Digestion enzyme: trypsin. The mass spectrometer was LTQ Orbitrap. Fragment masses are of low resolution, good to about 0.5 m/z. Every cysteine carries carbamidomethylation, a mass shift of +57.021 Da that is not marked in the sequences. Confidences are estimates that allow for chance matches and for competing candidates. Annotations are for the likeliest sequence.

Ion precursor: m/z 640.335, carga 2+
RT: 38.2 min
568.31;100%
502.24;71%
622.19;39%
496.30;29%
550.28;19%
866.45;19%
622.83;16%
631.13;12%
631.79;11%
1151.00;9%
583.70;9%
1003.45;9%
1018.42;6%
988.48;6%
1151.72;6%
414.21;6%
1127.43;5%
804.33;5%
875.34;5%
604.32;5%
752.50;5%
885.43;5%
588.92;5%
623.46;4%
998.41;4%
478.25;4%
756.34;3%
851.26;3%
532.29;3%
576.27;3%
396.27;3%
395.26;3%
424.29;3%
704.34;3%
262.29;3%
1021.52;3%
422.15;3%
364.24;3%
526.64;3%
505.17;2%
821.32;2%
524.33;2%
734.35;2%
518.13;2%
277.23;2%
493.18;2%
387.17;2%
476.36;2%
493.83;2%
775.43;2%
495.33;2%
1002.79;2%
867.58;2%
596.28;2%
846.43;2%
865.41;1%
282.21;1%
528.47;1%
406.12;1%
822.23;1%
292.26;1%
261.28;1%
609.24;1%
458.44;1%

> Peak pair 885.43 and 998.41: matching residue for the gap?
The match is leucine or isoleucine (L/I): gap 112.98, residue mass 113.08.

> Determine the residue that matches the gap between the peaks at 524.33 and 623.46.
Taking the difference yields 99.13, in agreement with valine (V), residue mass 99.07.

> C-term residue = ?
Lysine, symbol K.

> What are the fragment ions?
{"395.26": "y3 +IEK[Label:13C(6)]", "524.33": "y4 +E", "623.46": "y5 +V", "752.50": "y6 +E", "866.45": "y7 +N", "1003.45": "y8 +H", "502.24": "y8++", "583.70": "y9++ +Y", "414.21": "b3 +LYH", "756.34": "b6 +NEV", "885.43": "b7 +E", "998.41": "b8 +I", "1127.43": "b9 +E", "734.35": "y6-H2O", "396.27": "b3-H2O", "631.13": "precursor-H2O++", "867.58": "y7 13C"}

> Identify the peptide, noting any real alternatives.
LYHNEVEIEK[Label:13C(6)]
Certainty: confident, 99%

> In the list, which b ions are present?
b3, b6, b7, b8 and b9.

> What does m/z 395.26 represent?
That's y3 at m/z 395.26, in other words the last 3 residues (IEK), charge 1+.